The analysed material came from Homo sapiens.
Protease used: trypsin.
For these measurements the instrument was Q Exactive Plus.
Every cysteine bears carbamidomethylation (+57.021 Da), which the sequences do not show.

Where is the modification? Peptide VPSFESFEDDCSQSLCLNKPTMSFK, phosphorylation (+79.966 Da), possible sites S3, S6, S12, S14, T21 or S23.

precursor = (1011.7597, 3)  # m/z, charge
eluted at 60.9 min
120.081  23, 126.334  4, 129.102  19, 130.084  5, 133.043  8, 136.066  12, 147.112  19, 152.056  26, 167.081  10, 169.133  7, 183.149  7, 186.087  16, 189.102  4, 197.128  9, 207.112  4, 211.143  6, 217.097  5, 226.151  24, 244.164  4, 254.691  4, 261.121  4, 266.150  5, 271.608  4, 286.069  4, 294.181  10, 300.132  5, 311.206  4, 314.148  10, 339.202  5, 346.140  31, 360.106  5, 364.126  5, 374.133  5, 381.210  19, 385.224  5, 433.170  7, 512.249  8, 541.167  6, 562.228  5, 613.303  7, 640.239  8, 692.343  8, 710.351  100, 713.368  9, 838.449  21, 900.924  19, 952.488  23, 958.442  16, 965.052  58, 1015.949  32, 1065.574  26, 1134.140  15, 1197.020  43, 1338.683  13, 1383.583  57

The modified residue is S3: VPS[+79.9663]FESFEDDCSQSLCLNKPTMSFK. b3 at 364.126 and b5 at 640.239 can be matched with the modification on S3, but not with it on S6. The site that agrees with y15++ at 900.924, y16++ at 958.442 and y17++ at 1015.949 is S3 and not S12. There is a fit between y15++ at 900.924, y16++ at 958.442 and y17++ at 1015.949 and S3, and none between y15++ at 900.924, y16++ at 958.442 and y17++ at 1015.949 and S14.

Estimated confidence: 95%
Ions assigned:
120.081 → Imm-F
129.102 → y1-H2O
130.084 → y1-NH3
133.043 → Imm-C(cam)
147.112 → y1
169.133 → a2
197.128 → b2
266.150 → b3-H3PO4
294.181 → y2
360.106 → internal EDD
364.126 → b3
381.210 → y3
512.249 → y4
541.167 → internal PS[+79.9663]FE
613.303 → y5
640.239 → b5
692.343 → y6-H2O
710.351 → y6
713.368 → y12++
838.449 → y7
900.924 → y15++
952.488 → y8
958.442 → y16++
1015.949 → y17++
1065.574 → y9
1338.683 → y11